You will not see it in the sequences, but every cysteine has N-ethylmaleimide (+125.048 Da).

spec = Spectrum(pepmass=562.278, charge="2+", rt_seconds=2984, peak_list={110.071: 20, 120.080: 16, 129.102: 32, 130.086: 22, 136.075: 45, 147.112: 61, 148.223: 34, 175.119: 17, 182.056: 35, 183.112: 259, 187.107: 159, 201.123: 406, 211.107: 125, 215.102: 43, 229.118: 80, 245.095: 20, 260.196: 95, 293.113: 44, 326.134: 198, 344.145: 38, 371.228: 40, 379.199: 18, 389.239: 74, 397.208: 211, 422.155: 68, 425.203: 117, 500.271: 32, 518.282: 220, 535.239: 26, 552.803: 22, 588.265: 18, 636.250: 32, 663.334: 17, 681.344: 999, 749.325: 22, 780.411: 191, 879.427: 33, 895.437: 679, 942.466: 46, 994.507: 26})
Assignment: EVDVYEELK
Reliability: 0.99
Modifications: none
Formula: C50H78N10O19
Theoretical neutral mass: 1122.5445 Da
Explained intensity: 83%
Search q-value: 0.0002
Residues the ladder does not order: none
Peak identities: 147.112 -> y1; 260.196 -> y2; 389.239 -> y3; 518.282 -> y4; 681.344 -> y5; 780.411 -> y6; 895.437 -> y7; 994.507 -> y8; 229.118 -> b2; 344.145 -> b3; 129.102 -> y1-H2O; 130.086 -> y1-NH3; 371.228 -> y3-H2O; 500.271 -> y4-H2O; 663.334 -> y5-H2O; 211.107 -> b2-H2O; 326.134 -> b3-H2O; 425.203 -> b4-H2O; 588.265 -> b5-H2O; 201.123 -> a2; 187.107 -> internal VD-CO; 215.102 -> internal VD; 293.113 -> internal YE; 422.155 -> internal YEE; 535.239 -> internal YEEL; 136.075 -> immonium Y

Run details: The study covers Yarrowia lipolytica and Rhodotorula toruloides. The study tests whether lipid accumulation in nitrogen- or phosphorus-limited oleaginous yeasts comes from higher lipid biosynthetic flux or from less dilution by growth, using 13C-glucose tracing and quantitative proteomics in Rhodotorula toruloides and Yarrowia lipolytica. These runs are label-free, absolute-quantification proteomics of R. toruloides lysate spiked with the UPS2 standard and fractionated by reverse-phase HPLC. Experimental condition: strain: IFO0880; material: cells; method: label-free data-dependent acquisition, Orbitrap Fusion Lumos. Proteins were subjected to digestion with trypsin. Fragmented by HCD.